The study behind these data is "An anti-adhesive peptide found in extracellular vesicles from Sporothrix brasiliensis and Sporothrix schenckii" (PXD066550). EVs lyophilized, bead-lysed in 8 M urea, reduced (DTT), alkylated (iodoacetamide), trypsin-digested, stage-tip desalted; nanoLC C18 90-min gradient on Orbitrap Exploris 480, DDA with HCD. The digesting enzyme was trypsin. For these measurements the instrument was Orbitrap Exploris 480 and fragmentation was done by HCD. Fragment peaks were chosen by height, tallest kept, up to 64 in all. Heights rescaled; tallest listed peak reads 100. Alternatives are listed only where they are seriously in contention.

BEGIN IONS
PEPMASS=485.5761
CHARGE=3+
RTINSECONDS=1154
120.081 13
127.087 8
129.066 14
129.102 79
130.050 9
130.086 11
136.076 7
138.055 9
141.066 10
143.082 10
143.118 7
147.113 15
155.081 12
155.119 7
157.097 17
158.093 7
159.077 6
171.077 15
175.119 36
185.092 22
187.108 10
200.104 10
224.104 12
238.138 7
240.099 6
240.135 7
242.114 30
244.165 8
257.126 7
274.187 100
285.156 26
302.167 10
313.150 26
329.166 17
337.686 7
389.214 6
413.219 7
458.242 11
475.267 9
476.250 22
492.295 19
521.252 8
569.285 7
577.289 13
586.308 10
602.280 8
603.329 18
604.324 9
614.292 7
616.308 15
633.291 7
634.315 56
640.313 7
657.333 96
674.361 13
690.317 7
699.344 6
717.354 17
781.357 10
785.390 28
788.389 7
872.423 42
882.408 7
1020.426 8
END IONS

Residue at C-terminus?
It is arginine (R).

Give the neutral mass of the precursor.
M = (m/z − 1.00728) × 3 = 1453.706 Da.

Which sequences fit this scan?
KFAQQAM[Oxidation]GTSDVR
How sure: 0.99

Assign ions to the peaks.
175.119 = y1, 274.187 = y2, 389.214 = y3, 476.250 = y4, 577.289 = y5, 634.315 = y6, 781.357 = y7, 475.267 = b4, 238.138 = b4^2, 603.329 = b5, 302.167 = b5^2, 674.361 = b6, 337.686 = b6^2, 158.093 = y1-NH3, 616.308 = y6-H2O, 717.354 = y7-CH4SO, 788.389 = y8-CH4SO, 458.242 = b4-NH3, 586.308 = b5-NH3, 657.333 = b6-NH3, 329.166 = b6-NH3^2, 141.066 = int GT-H2O, 159.077 = int GT, 200.104 = int AQ, 257.126 = int QQ, 120.081 = imm(F)

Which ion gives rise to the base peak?
m/z 274.187 is identified as y2, representing the last 2 residues (VR), charge 1+.

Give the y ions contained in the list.
y1, y2, y3, y4, y5, y6 and y7.